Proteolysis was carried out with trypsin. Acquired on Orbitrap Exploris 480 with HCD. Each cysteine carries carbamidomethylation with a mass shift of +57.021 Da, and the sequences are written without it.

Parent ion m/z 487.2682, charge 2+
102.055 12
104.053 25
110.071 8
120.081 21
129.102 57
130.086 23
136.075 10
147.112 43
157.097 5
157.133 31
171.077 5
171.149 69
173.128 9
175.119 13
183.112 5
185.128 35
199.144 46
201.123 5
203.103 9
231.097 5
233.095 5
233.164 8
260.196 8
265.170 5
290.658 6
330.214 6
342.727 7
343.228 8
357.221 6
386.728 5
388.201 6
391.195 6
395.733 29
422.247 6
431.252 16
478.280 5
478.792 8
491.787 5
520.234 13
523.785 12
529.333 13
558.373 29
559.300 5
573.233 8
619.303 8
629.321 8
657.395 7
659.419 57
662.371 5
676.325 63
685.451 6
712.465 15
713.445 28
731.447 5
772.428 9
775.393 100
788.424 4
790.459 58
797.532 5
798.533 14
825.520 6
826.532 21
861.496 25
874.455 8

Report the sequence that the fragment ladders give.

With a charge of 2+, the precursor at m/z 487.2682 amounts to 972.522 Da as a neutral molecule.

From the C-terminus, the y series, with water plus one proton (19.018) as its origin:
y1 175.119: +156.101 = R
y3 391.195: +216.076 = a gap that fits D + T, or E + S (order open)
y4 520.234: +129.039 = E
y5 619.303: +99.069 = V
y6 676.325: +57.022 = G
y7 775.393: +99.068 = V
y8 874.455: +99.062 = V
How far from the last y ion to MH+? 99.07 = V

The steps fix VVVGVE[216.076]R, where a mass stands for residues that they leave open.

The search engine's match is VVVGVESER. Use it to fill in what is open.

The gap of 216.076 is SE, calculated 216.075.
The whole peptide comes to 972.524 Da, against 972.522 measured.

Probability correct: 99%
Interpreted peaks:
* 102.055 = immonium E
* 171.149 = a2
* 175.119 = y1
* 199.144 = b2
* 388.201 = y7 2+
* 391.195 = y3
* 520.234 = y4
* 619.303 = y5
* 676.325 = y6
* 775.393 = y7
* 874.455 = y8
Probably mixed in: LAMTAAIRK/2 at m/z 487.79, with y1 147.112, b2 185.128, y5 558.373, y6 659.419, y7 790.459, y8 861.496